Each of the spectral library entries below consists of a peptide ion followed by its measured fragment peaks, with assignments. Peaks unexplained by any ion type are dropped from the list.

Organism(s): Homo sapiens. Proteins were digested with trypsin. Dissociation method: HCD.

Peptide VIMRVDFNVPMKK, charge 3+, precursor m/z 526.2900
120.081	27	Imm-F
129.102	75	y1-H2O
147.113	8	y1
185.165	50	a2
201.105	20	int(PM-CO)
213.159	7	b2
229.101	23	int(PM)
252.155	16	y4(2+)
257.198	8	y2-H2O
260.142	17	int(MK)
262.117	9	int(FN)
275.207	37	y2
357.195	27	int(PMK)
377.143	5	int(DFN)
406.246	6	y3
502.243	18	int(MRVD)
503.302	100	y4
602.371	6	y5
674.349	7	y11-NH3(2+)
682.864	53	y11(2+)
714.396	42	b6
730.878	5	y12-NH3(2+)
739.402	28	y12(2+)
861.472	33	b7
947.514	21	a8
975.505	74	b8
How sure: high

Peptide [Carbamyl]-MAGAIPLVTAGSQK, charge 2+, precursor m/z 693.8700
129.103	39	y1-H2O
130.087	11	y1-NH3
147.059	23	a1
147.113	13	y1
157.134	27	int(AI-CO)
173.129	25	int(VT-CO)
183.149	17	int(IP-CO)
185.129	35	int(AI)
200.103	11	int(AGA)
201.124	15	int(VT)
211.144	30	int(IP)
218.096	71	a2
246.091	37	b2
257.163	10	y2-H2O
282.181	14	int(AIP)
303.112	100	b3
310.212	14	int(PLV)
346.154	34	a4
374.149	79	b4
419.227	21	y4
490.263	22	y5
591.310	37	y6
690.380	14	y7
900.515	85	y9
How sure: high